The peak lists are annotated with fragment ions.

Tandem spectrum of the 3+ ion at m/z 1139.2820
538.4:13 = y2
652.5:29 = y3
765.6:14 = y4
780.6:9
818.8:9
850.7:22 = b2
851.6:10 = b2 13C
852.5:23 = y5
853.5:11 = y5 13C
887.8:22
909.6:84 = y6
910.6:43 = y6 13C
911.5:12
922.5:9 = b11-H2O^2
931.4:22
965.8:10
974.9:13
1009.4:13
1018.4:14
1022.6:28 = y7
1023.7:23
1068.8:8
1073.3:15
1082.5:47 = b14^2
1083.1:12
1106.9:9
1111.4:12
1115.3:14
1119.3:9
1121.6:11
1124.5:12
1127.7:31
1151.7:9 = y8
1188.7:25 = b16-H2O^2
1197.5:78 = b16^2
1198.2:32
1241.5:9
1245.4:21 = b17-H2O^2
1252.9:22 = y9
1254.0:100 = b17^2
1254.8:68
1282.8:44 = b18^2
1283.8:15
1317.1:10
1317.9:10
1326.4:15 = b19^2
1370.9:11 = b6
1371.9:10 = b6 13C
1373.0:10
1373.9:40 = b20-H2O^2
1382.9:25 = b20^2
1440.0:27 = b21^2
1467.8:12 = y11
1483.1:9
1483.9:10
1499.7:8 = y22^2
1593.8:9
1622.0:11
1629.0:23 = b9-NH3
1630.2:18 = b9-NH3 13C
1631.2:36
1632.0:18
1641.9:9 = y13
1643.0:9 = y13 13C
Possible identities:
* [TMTpro]-LK[TMTpro]PFFEGMSQ[Deamidated]SSSQTEIGSLNSK[TMTpro] (prob. 75%)
Observed mass: 3414.824 Da

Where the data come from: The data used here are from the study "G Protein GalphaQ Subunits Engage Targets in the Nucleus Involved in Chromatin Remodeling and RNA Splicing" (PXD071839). Sample organism: Homo sapiens. Recorded for this sample: strain: HEK293A; material: cells; extract: streptavidin pulldown of biotinylated proteins; multiplexed conditions: Galphaq(Q209L)-TurboID, Galphaq(wild type)-TurboID, TurboID-CaaX control. Digestion protease: trypsin. The spectra come from Orbitrap Fusion, and fragmentation was by CID. Low-resolution MS/MS; allow 0.5 m/z on fragment masses.